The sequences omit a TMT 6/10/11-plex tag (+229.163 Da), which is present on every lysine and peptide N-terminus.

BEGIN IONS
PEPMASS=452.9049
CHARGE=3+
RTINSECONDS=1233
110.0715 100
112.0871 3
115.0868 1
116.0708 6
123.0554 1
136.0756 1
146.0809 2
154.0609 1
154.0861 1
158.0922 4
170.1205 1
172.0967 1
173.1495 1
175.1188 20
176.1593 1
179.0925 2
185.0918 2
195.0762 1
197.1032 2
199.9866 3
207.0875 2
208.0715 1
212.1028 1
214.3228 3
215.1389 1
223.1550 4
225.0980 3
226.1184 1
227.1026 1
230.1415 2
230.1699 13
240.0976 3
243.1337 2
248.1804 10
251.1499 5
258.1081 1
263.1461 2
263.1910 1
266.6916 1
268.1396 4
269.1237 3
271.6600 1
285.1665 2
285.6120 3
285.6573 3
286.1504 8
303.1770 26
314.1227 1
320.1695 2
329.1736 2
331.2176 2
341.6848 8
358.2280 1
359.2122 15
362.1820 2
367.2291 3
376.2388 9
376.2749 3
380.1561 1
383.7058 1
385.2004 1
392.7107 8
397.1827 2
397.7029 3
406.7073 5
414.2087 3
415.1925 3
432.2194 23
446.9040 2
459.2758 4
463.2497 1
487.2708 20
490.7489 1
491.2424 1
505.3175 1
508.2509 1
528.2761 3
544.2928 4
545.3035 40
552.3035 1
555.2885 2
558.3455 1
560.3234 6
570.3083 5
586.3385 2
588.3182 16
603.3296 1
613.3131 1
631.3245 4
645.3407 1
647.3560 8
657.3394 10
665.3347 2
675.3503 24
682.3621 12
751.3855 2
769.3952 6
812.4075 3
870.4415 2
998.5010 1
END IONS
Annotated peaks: 175.1188 y1+ +R, 303.1770 y2+ +Q, 432.2194 y3+ +E, 545.3035 y4+ +L, 682.3621 y5+ +H, 341.6848 y5++, 769.3952 y6+ +S, 385.2004 y6++, 870.4415 y7+ +T, 998.5010 y8+ +Q, 359.2122 b1+ +E, 487.2708 b2+ +Q, 588.3182 b3+ +T, 675.3503 b4+ +S, 812.4075 b5+ +H, 406.7073 b5++, 463.2497 b6++ +L, 158.0922 y1-NH3+, 285.1665 y2-H2O+, 286.1504 y2-NH3+, 414.2087 y3-H2O+, 415.1925 y3-NH3+, 528.2761 y4-NH3+, 665.3347 y5-NH3+, 751.3855 y6-H2O+, 490.7489 y8-H2O++, 491.2424 y8-NH3++, 570.3083 b3-H2O+, 657.3394 b4-H2O+, 397.7029 b5-H2O++, 331.2176 a1+, 459.2758 a2+, 560.3234 a3+, 647.3560 a4+, 446.9040 precursor-H2O+++, 197.1032 internal SH-CO, 207.0875 internal SH-H2O, 215.1389 internal LE-CO, 223.1550 internal HL-CO, 225.0980 internal SH, 240.0976 internal EQ-H2O, 243.1337 internal LE, 251.1499 internal HL, 258.1081 internal EQ, 508.2509 internal HLEQ, 110.0715 immonium H, 112.0871 immonium R-NH3, 230.1699 tag ion
Candidate: EQTSHLEQR
Probability: 99%
Modified residues: only the fixed ones
Monoisotopic mass: 1355.6996 Da
Precursor error: -5.0 ppm
Matched intensity: 78%
Cleavages seen: 8 of 8
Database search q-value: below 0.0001
Protein's organism: Equus caballus

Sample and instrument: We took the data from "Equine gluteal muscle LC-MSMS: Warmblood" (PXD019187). Derived from Equus caballus. Sample conditions: strain: Warmblood; material: gluteus medius muscle; mixed groups: myofibrillar myopathy and control horses in one TMT10 set; extract: RIPA buffer protein extract, tryptic peptides. Peptides were produced with trypsin as the protease. Spectra were acquired on Q Exactive HF.